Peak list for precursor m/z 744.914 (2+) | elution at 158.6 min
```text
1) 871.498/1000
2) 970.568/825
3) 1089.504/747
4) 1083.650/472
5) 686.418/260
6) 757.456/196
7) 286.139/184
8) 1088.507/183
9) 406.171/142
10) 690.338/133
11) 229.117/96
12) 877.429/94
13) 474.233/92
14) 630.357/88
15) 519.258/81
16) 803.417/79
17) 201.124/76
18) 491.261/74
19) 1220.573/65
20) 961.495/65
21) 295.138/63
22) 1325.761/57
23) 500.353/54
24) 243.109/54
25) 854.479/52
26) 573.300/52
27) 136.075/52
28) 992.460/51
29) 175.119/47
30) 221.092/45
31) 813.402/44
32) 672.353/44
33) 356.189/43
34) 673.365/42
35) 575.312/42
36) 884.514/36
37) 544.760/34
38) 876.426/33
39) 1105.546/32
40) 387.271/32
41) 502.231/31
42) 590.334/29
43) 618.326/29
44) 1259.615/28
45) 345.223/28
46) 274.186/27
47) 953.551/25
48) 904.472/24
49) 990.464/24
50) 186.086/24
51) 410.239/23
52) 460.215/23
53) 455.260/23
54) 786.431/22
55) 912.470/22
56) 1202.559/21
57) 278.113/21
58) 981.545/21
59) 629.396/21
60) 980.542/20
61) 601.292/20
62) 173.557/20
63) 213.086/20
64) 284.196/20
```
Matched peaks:
  175.119 y1
  274.186 y2
  387.271 y3
  500.353 y4
  629.396 y5
  686.418 y6
  757.456 y7
  871.498 y8
  970.568 y9
  1083.650 y10
  1325.761 y13
  221.092 b2
  278.113 b3
  406.171 b4
  519.258 b5
  618.326 b6
  854.479 y8-NH3
  502.231 b5-NH3
  601.292 b6-NH3
  491.261 a5
  186.086 GQ internal
  243.109 GGQ internal
  455.260 QLVN internal
  136.075 imm. Y
Candidates, best first:
  YGGQLVNAGEILVR - fairly confident
  YGGQLVNAGEIIVR - doubtful
Mods: none; Theoretical neutral mass: 1487.8096 Da; Matched intensity: 57%; Precursor neutral mass: 1487.813 Da

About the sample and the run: The sample derives from Schaalia odontolytica. Recorded for this sample: material: cell wall; medium: brain heart infusion (BHI) broth; time: 24 h growth; extract: mutanolysin-released cell wall proteins. The protease here was trypsin. Acquisition instrument: Orbitrap Fusion.